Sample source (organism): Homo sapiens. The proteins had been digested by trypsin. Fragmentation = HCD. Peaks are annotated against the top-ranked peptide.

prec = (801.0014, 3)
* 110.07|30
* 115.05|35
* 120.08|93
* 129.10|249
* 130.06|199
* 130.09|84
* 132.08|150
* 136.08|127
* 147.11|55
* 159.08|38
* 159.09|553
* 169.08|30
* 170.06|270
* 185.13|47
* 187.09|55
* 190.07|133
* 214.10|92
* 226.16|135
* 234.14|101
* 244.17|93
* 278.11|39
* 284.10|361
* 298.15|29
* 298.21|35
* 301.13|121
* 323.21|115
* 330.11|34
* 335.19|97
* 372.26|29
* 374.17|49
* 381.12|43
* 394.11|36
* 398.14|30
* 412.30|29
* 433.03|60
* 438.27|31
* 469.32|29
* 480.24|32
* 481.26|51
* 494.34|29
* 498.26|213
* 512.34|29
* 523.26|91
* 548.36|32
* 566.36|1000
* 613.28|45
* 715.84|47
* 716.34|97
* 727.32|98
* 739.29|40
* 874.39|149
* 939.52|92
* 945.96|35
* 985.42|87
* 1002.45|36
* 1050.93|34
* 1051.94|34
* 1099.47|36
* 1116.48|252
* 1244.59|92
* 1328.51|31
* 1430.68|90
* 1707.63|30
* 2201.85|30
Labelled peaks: 147.11 y1 | 234.14 y2 | 335.19 y3 | 498.26 y4 | 613.28 y5 | 727.32 y6 | 874.39 y7 | 1002.45 y8 | 1116.48 y9 | 1244.59 y10 | 1430.68 y11 | 715.84 y11^2 | 1050.93 y16^2 | 301.13 b2 | 129.10 y1-H2O | 130.09 y1-NH3 | 480.24 y4-H2O | 985.42 y8-NH3 | 1099.47 y9-NH3 | 284.10 b2-NH3 | 398.14 b3-NH3 | 278.11 int. NY | 394.11 int. M[Oxidation]MD | 120.08 imm. F | 136.08 imm. Y | 159.09 imm. W
Best candidate: WNNYM[Oxidation]MDWKNQFNDYTSK, 75% / WNNYMM[Oxidation]DWKNQFNDYTSK, 25%
Positional isomers that this scan does not fully resolve.
Organism: Homo sapiens; Observed mass: 2399.982 Da